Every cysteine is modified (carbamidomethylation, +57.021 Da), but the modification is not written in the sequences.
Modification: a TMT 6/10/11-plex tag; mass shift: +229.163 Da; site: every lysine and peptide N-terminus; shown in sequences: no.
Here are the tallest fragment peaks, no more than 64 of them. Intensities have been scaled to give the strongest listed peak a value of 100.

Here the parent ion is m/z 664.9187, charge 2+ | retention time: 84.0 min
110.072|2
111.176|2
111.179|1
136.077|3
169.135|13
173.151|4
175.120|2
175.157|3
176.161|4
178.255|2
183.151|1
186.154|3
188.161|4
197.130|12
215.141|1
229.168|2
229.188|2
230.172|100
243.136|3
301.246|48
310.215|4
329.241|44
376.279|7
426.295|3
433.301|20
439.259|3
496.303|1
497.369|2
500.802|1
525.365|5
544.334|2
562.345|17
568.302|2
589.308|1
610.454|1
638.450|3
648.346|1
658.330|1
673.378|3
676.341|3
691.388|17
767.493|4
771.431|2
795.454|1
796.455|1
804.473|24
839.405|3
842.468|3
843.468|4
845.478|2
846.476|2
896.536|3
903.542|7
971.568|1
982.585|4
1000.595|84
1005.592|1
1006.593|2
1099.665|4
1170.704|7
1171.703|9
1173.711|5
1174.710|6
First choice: VPVLEEGK [99%]
Molecular formula: C55[13C]8H107N11[15N]2O17 | Intensity explained: 82% | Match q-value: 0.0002 | Observed mass: 1327.823 Da | Order not fixed by the main ion series: none
Assigned peaks:
376.279 → y1
433.301 → y2
562.345 → y3
691.388 → y4
804.473 → y5
903.542 → y6
1000.595 → y7
500.802 → y7^2+
329.241 → b1
426.295 → b2
525.365 → b3
638.450 → b4
767.493 → b5
896.536 → b6
544.334 → y3-H2O
673.378 → y4-H2O
982.585 → y7-H2O
301.246 → a1
497.369 → a3
610.454 → a4
169.135 → internal PV-CO
197.130 → internal PV
215.141 → internal LE-CO
243.136 → internal LE
310.215 → internal PVL
439.259 → internal PVLE
568.302 → internal PVLEE
230.172 → tag ion

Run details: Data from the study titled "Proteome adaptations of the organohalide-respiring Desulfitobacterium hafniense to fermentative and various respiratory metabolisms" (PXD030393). organism=Desulfitobacterium hafniense DCB-2. Conditions of this sample: strain: DCB-2; material: cells; extract: OFF-Gel peptide fraction; fraction: 02. Proteolysis: trypsin. Spectra from Orbitrap Fusion Lumos, fragmentation method HCD.